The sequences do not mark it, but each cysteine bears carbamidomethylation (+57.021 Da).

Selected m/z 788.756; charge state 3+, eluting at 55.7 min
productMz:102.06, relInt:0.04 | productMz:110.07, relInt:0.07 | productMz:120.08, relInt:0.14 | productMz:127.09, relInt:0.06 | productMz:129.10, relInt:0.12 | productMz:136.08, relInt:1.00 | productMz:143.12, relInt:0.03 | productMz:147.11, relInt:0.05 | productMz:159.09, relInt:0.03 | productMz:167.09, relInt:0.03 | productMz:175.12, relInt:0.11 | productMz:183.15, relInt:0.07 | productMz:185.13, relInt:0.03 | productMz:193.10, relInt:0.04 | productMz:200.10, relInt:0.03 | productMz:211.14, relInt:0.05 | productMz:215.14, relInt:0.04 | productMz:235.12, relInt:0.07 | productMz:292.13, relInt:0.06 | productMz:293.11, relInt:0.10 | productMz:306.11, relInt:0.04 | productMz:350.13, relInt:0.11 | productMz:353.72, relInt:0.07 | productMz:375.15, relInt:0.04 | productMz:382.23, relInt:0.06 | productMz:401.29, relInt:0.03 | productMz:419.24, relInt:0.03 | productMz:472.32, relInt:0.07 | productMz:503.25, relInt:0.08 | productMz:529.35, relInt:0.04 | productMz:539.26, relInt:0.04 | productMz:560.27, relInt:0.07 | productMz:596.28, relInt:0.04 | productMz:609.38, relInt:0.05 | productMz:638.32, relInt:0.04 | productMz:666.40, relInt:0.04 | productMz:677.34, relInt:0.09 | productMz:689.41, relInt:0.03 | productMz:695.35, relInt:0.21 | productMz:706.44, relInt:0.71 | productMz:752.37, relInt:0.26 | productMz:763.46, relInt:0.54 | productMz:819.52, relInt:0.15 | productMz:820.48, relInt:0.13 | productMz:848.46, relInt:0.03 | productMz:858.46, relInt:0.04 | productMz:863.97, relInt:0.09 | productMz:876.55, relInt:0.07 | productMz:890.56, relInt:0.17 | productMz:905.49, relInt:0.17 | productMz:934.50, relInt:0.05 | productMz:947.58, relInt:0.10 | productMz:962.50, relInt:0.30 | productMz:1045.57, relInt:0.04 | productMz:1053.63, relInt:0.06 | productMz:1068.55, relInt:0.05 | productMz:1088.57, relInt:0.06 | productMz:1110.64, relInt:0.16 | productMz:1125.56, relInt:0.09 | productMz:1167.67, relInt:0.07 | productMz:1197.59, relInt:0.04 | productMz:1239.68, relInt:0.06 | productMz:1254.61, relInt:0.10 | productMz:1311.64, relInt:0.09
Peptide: [+42.0106]-DGVTHTVPIYEGYALPHAILR (confidence 0.99)
Elemental formula: C109H166N28O31; Explained intensity: 58%; Bond coverage: 11 of 20
Fragment assignments: 102.06 is Imm-E, 110.07 is Imm-H, 136.08 is Imm-Y, 175.12 is y1+, 183.15 is int PI-CO, 185.13 is int AL, 211.14 is int PI, 235.12 is int PH, 292.13 is int GYA, 293.11 is int YE, 350.13 is int YEG, 353.72 is y6++, 401.29 is y3+, 419.24 is int ALPH, 472.32 is y4+, 503.25 is int PIYE, 560.27 is int PIYEG, 609.38 is y5+, 689.41 is y6-NH3+, 706.44 is y6+, 819.52 is y7+, 890.56 is y8+, 934.50 is a9+, 962.50 is b9+, 1053.63 is y9+, 1110.64 is y10+, 1125.56 is b10+, 1239.68 is y11+, 1254.61 is b11+, 1311.64 is b12+

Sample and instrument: Material from Homo sapiens was analysed. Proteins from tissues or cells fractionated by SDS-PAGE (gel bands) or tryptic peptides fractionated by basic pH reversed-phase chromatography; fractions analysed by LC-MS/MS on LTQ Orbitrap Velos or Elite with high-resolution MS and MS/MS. Sample details: clinical group: histologically normal; time: adult; material: CD4+ T cells; extract: SDS-PAGE gel protein fractionation; method: gel fractionation, LTQ Orbitrap Velos; fraction: 15. Fragmentation was carried out by HCD.